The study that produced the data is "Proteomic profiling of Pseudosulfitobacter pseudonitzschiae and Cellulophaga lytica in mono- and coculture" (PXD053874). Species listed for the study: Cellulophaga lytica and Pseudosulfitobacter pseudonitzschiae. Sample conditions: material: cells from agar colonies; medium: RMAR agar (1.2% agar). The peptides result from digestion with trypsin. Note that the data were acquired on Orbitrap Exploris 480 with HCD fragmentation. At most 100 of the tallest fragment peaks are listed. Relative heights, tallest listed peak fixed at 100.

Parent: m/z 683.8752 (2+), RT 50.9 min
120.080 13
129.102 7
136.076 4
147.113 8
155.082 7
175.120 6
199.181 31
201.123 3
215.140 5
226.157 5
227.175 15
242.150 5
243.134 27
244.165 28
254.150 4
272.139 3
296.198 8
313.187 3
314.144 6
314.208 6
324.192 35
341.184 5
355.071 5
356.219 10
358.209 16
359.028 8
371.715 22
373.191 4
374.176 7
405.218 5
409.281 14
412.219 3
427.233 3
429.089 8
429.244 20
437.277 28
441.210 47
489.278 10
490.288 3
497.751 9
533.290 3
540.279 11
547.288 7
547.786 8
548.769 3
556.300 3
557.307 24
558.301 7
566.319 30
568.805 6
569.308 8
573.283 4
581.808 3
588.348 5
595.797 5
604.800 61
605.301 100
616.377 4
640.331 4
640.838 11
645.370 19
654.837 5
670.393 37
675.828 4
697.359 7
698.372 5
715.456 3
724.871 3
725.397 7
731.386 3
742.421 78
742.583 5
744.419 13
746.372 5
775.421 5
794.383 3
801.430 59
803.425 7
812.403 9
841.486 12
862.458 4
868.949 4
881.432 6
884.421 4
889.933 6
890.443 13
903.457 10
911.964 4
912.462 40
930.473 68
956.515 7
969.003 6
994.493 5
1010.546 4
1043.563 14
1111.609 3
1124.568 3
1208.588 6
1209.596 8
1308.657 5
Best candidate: [Gln->pyro-Glu]-QVLLEMLQANPK [99%]
Mods: cyclisation to pyroglutamate on the N-terminus | Molecular formula: C61H103N15O18S | Calculated mass: 1365.7326 Da | Precursor mass error: +2.4 ppm | Intensity explained: 39% | Protein's organism: Cellulophaga lytica
Assigned peaks: 930.473: y8; 801.430: y7; 912.462: y8-18; 670.393: y6; 324.192: b3; 566.319: b5; 244.165: y2; 437.277: b4; 557.307: y5; 429.244: y4; 358.209: y3; 409.281: a4; 1043.563: y9; 540.279: y5-17; 356.219: internal-LLE; 147.113: y1; 296.198: a3; 697.359: b6; 374.176: internal-LEM; 129.102: y1-18; 314.144: internal-QAN; 341.184: y3-17; 226.157: y2-18; 373.191: internal-MLQ; 427.233: internal-LQAN; 412.219: y4-17; 313.187: internal-LQA